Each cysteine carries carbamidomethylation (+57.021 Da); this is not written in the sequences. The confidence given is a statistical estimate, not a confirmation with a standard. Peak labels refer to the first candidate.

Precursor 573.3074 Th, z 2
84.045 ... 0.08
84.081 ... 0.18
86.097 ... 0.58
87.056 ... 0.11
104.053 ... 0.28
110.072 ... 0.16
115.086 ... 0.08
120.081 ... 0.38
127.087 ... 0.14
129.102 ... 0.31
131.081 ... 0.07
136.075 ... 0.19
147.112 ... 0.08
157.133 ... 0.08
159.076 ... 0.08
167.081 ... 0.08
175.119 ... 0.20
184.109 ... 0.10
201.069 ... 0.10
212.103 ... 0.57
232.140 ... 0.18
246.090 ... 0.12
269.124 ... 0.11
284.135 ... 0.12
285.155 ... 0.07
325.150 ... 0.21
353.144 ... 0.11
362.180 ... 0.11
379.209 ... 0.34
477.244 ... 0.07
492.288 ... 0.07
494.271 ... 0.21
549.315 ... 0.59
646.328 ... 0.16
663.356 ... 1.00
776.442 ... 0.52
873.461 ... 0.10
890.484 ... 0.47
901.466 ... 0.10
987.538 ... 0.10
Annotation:
mz,ion
175.119,y1 +R
232.140,y2 +G
379.209,y3 +F
492.288,y4 +I
549.315,y5 +G
663.356,y6 +N
776.442,y7 +L
890.484,y8 +N
987.538,y9 +P
494.271,y9^2+
159.076,b2 +TG
362.180,y3-17
646.328,y6-17
873.461,y8-17
353.144,b4-17
131.081,a2
184.109,int(PN-28)
212.103,int(PN)
269.124,int(GPN)
285.155,int(LNG)
86.097,imm L/I
87.056,imm N
120.081,imm F
Possible identities:
* TGPNLNGIFGR, 0.99
Mods: none; Intensity explained: 72%; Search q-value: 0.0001; Protein match: Cytochrome c domain-containing protein (DPMN_149556, A0A9D4FHL8); Neutral mass: 1144.600 Da; Residues the ladder does not order: T1-G2

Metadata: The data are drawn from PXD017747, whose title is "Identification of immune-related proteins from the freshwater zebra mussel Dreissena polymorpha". Species: Dreissena polymorpha. The digesting enzyme was trypsin. Run on Q Exactive HF.